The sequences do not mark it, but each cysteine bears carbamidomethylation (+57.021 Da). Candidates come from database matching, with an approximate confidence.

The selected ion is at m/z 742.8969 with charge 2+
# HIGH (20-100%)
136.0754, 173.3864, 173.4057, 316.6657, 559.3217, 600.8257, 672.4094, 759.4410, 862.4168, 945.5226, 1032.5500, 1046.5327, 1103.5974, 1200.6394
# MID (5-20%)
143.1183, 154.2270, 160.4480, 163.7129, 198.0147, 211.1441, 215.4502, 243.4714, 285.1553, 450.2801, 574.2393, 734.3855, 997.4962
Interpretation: IGNPASWSLALEAR (confidence 0.99)
Formula: C66H105N19O20 | Mass error: +0.6 ppm | Intensity explained: 54% | Bonds covered: 8 of 13 | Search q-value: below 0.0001 | Measured neutral mass: 1483.779 Da | Order taken from the database: I1-N3, L11-R14
Fragment assignments: y5 at 559.3217, y6 at 672.4094, y7 at 759.4410, y8 at 945.5226, y9 at 1032.5500, y10 at 1103.5974, y11 at 1200.6394, y11++ at 600.8257, b3 at 285.1553, b10 at 997.4962, a2 at 143.1183, precursor-NH3++ at 734.3855

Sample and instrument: Source species: Ferrimicrobium acidiphilum DSM 19497. The study asks which respiratory proteins let the acidophilic actinobacterium Ferrimicrobium acidiphilum oxidise extracellular ferrous iron, combining in situ absorbance kinetics on intact cells with genomic and proteomic analysis. For the proteome, a single cell pellet was digested and fractionated offline into 12 fractions, each analysed by LC-MS/MS. Experimental condition: run type: fraction series; strain: DSM 19497; material: cells; fraction: basic reverse phase fraction 01. Proteins were digested with trypsin. Instrument: Orbitrap Fusion; fragmentation: HCD.